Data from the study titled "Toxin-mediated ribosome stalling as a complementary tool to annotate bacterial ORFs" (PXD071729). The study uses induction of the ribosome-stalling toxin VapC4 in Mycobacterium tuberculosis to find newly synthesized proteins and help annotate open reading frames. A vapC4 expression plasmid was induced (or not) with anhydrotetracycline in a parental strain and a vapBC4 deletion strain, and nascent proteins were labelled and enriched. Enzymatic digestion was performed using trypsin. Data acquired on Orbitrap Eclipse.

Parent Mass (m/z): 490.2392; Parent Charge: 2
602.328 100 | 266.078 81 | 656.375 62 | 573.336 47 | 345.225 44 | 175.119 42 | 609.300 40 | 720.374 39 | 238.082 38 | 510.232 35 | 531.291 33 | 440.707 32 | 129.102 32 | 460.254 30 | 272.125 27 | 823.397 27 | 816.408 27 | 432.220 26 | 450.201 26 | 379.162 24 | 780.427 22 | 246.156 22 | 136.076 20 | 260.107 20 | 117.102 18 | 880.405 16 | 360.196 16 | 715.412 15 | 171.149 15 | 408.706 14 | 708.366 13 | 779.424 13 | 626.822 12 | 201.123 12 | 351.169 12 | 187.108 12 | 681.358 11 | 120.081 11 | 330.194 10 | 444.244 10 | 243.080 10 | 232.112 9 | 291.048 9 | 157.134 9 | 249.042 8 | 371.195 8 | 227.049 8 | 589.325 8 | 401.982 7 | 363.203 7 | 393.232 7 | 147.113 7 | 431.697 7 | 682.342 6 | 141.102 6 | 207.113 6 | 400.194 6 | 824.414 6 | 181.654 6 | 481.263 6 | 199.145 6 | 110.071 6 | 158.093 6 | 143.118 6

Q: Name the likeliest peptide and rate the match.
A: VC(+57.02)M(+15.99)IDGLR
ID confidence: 99%
Lower-ranked matches: none close

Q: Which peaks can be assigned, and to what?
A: y1-NH3 (158.093) | y1 (175.119) | a2 (232.112) | b2 (260.107) | y3 (345.225) | y7-CH4SO++ (408.706) | y7-H2O++ (431.697) | y7++ (440.707) | y4 (460.254) | y5 (573.336) | y6-CH4SO (656.375) | y6 (720.374) | y7-CH4SO (816.408) | y7 (880.405)